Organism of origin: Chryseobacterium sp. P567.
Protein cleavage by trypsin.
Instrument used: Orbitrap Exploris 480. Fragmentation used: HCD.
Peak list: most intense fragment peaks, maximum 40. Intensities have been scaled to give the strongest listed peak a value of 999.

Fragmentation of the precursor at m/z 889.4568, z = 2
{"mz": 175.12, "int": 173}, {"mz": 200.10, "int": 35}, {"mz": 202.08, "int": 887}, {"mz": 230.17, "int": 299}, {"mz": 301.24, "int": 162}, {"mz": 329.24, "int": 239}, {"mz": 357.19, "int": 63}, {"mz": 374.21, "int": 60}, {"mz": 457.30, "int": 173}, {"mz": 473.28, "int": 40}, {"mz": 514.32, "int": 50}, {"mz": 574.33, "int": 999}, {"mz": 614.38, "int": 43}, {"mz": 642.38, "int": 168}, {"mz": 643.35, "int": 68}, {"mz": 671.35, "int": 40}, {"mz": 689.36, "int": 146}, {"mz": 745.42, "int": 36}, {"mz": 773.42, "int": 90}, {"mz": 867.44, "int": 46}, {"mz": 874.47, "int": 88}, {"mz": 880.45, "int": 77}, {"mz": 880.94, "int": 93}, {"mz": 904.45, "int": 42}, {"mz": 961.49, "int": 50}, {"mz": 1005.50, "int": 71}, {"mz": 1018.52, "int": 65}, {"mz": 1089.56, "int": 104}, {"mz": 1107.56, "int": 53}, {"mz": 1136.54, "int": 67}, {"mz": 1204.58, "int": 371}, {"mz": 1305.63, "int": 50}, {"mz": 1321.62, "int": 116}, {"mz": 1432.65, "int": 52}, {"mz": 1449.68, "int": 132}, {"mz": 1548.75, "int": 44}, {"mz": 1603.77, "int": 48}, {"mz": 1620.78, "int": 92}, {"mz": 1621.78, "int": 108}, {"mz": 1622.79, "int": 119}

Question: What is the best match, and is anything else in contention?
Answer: (+229.16)-VQGQMTSGAN(+0.98)TVAQR
Confidence: 0.99

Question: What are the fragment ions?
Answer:
175.12 y1
374.21 y3
473.28 y4
574.33 y5
689.36 y6
904.45 y9
1005.50 y10
1136.54 y11
1321.62 y13
1449.68 y14
329.24 b1
457.30 b2
514.32 b3
642.38 b4
773.42 b5
874.47 b6
961.49 b7
1018.52 b8
1089.56 b9
1204.58 b10
1305.63 b11
357.19 y3-NH3
671.35 y6-H2O
1432.65 y14-NH3
301.24 a1
614.38 a4
745.42 a5
880.45 parent-H2O 2+
880.94 parent-NH3 2+
200.10 internal-AQ
230.17 whole tag

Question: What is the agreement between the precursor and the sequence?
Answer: m/z calculated: 889.4568. Resulting error: -0.1 ppm.

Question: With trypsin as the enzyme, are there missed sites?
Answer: The peptide contains none.